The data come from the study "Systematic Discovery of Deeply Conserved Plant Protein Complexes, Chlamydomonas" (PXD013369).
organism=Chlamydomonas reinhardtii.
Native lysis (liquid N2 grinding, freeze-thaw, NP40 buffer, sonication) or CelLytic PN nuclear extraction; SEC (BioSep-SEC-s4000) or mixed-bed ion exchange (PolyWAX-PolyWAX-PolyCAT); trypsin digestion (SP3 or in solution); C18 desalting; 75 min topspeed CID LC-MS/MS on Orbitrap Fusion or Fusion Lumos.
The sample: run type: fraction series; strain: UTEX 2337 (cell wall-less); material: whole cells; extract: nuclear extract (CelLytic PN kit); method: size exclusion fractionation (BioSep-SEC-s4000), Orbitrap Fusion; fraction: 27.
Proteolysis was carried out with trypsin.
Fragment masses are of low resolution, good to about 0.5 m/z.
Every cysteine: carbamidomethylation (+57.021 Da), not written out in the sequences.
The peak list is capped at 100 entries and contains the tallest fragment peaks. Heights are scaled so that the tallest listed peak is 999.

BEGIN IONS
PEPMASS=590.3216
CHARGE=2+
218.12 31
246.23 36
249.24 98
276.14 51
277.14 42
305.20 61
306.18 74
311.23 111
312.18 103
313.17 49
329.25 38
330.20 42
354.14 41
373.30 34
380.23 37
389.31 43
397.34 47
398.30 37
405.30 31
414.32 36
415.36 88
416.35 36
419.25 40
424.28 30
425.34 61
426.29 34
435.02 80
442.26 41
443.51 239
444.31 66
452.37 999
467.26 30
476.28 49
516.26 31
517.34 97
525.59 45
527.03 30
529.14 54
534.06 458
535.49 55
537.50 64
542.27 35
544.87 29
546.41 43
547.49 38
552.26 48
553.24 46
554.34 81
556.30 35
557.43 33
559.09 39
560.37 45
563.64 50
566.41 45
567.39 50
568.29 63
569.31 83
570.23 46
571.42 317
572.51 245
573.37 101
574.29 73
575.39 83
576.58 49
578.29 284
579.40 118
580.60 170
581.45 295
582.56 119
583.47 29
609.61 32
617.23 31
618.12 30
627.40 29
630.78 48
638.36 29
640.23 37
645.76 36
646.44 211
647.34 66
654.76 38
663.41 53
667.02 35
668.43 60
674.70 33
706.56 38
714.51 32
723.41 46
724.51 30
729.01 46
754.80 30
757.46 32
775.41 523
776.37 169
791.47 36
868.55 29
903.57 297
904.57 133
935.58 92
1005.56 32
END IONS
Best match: LYKEEQITR
Certainty: 0.99
Close rivals: n/a
Monoisotopic mass: 1178.6295 Da
Precursor error: -0.8 ppm
Matched intensity: 42%
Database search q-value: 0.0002
Matched peaks: 249.24 [a2] | 276.14 [y2] | 389.31 [y3] | 405.30 [b3] | 452.37 [y7++] | 517.34 [y4] | 534.06 [y8++] | 581.45 [p-H2O++] | 646.44 [y5] | 647.34 [y5 M+1] | 663.41 [b5] | 757.46 [y6-H2O] | 775.41 [y6] | 776.37 [y6 M+1] | 791.47 [b6] | 903.57 [y7] | 904.57 [b7] | 1005.56 [b8]